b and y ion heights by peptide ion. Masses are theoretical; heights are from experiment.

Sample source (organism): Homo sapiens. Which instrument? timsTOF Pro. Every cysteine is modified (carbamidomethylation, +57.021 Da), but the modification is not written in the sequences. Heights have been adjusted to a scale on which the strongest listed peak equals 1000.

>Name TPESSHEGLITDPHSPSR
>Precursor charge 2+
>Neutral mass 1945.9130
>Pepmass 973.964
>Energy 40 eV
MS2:
(359.204,643) [y3]|(446.236,1000) [y4]|(502.214,343) [b5]|(639.273,329) [b6]|(680.347,543) [y6]|(768.316,514) [b7]|(795.374,800) [y7]|(896.422,614) [y8]|(938.421,543) [b9]|(1009.506,286) [y9]|
(1051.505,943) [b10]|(1179.612,329) [y11]|(1267.580,500) [b12]|(1308.654,371) [y12]|(1445.713,286) [y13]|(1501.692,129) [b14]|(1532.745,543) [y14]

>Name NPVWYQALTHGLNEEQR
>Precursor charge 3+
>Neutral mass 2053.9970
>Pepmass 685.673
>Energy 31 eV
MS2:
(303.178,96) [y2]|(311.171,798) [b3]|(338.156,375) [y5^2]|(491.739,654) [y8^2]|(497.251,529) [b4]|(542.263,452) [y9^2]|(598.805,250) [y10^2]|(634.323,1000) [y11^2]|(660.314,664) [b5]|(675.306,106) [y5]|
(690.857,183) [b12^2]|(698.352,817) [y12^2]|(779.884,394) [y13^2]|(788.373,414) [b6]|(845.411,289) [y7]|(859.410,87) [b7]|(872.924,558) [y14^2]|(922.458,904) [y15^2]|(972.494,423) [b8]|(982.470,385) [y8]|
(1083.518,87) [y9]|(1196.602,461) [y10]|(1267.639,87) [y11]|(1395.698,192) [y12]

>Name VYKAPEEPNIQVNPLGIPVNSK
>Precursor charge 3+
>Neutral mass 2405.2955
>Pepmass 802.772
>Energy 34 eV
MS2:
(462.271,288) [b4]|(462.779,862) [y9^2]|(544.309,112) [y5]|(569.335,1000) [y11^2]|(571.298,625) [b10^2]|(635.327,663) [b11^2]|(657.393,438) [y6]|(684.862,788) [b12^2]|(714.414,513) [y7]|(817.409,538) [b7]|
(924.551,438) [y9]|(932.004,300) [b17^2]|(1008.542,275) [y19^2]|(1028.505,288) [b9]|(1038.594,438) [y10]|(1072.589,500) [y20^2]|(1137.663,125) [y11]|(1265.721,238) [y12]|(1269.647,250) [b11]|(1368.716,275) [b12]

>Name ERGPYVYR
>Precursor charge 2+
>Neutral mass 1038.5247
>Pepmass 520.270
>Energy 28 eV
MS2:
(286.151,134) [b2]|(338.182,940) [y2]|(437.251,373) [y3]|(600.314,716) [y4]|(603.289,597) [b5]|(697.367,269) [y5]|(702.357,642) [b6]|(754.388,642) [y6]|(865.420,1000) [b7]